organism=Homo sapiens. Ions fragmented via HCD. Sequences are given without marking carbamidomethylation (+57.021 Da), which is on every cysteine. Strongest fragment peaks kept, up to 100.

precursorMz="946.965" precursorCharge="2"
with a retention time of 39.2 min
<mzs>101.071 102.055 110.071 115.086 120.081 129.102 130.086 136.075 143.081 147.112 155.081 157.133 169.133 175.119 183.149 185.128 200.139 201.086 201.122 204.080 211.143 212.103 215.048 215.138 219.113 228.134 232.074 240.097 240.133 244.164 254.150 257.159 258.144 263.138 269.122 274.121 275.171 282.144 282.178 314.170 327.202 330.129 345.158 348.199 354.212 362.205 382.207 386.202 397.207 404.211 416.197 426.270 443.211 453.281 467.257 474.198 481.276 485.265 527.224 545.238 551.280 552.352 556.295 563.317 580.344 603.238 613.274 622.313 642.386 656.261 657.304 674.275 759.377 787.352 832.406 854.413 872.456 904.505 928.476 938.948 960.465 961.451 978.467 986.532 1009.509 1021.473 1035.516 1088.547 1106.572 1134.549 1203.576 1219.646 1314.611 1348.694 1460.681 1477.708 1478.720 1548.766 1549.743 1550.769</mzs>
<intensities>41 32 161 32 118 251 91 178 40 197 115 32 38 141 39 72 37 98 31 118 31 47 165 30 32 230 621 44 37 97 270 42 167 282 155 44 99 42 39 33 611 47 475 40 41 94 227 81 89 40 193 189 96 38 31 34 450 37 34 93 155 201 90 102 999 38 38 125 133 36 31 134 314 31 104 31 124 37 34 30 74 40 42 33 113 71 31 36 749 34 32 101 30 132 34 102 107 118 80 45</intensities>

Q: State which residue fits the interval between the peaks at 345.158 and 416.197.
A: Observed 71.039, residue mass 71.037, matched to alanine (A).

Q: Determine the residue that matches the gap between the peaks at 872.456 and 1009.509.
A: The peaks are 137.053 apart, matching histidine (H) with residue mass 137.059.

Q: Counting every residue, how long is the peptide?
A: A total of 16 residues.

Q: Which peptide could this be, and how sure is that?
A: ACLAEELPHIHAFEQK - 0.99

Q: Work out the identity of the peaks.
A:
ion	m/z
Q immonium	101.071
E immonium	102.055
H immonium	110.071
F immonium	120.081
y1-H2O	129.102
y1-NH3	130.086
y1	147.112
a2	204.080
b2	232.074
y2-H2O	257.159
y2-NH3	258.144
y2	275.171
int(LAE)	314.170
int(AEE)	330.129
b3	345.158
int(LPH)	348.199
y3-H2O	386.202
y3	404.211
b4	416.197
int(LAEE)	443.211
int(CLAE)	474.198
b5-H2O	527.224
b5	545.238
y4	551.280
int(PHIHA)	556.295
y5	622.313
b6-H2O	656.261
b6	674.275
y6	759.377
b7	787.352
y7	872.456
y8	1009.509
b9	1021.473
y9-H2O	1088.547
y9	1106.572
b10	1134.549
y10	1219.646
y11	1348.694
y13	1548.766

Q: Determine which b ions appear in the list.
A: b2, b3, b4, b5, b6, b7, b9 and b10.

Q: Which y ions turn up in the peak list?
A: y1, y2, y3, y4, y5, y6, y7, y8, y9, y10, y11 and y13.

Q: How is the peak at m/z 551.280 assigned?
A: The peak at m/z 551.280 is the ion y4, which here means the last 4 residues (FEQK), charge 1+.

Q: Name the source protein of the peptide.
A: BolA-like protein 2 (BOLA2, Q9H3K6), residues 58 to 73.